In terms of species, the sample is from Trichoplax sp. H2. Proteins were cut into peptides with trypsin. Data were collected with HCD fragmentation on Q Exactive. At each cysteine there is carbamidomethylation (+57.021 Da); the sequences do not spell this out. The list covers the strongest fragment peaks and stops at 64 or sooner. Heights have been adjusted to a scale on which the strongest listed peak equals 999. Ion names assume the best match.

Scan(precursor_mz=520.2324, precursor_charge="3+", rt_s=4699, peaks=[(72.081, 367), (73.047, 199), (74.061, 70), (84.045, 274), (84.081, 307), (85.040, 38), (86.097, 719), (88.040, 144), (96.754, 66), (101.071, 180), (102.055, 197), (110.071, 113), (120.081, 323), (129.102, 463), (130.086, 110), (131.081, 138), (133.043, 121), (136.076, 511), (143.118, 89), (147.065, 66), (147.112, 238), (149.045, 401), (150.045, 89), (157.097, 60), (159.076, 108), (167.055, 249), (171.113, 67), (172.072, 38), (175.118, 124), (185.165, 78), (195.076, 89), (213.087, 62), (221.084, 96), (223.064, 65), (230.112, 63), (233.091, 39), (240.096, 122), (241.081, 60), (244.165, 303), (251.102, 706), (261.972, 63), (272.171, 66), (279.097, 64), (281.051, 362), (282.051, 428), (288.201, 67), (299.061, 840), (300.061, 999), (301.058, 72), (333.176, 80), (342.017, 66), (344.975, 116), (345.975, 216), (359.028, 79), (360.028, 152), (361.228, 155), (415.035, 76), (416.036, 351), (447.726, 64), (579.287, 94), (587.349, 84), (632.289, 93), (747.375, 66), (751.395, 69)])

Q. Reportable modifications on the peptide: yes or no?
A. The answer is no.

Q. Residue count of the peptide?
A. 12 residues long.

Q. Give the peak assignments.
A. y1 = 147.11, y1^2+ = 74.06, y2 = 244.17, y5 = 587.35, y6 = 747.38, y7^2+ = 447.73, b2 = 279.10, y1-18 = 129.10, y1-17 = 130.09, y10-17^2+ = 632.29, a1 = 88.04, a2 = 251.10, imm(E-18) = 84.05, imm(K-17) = 84.08, imm(Q) = 101.07, imm(E) = 102.06, imm(F) = 120.08, imm(C(cam)) = 133.04, imm(Y) = 136.08

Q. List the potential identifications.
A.
#1 DYQEEFCNTKPK | firm

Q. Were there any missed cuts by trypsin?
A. No missed sites.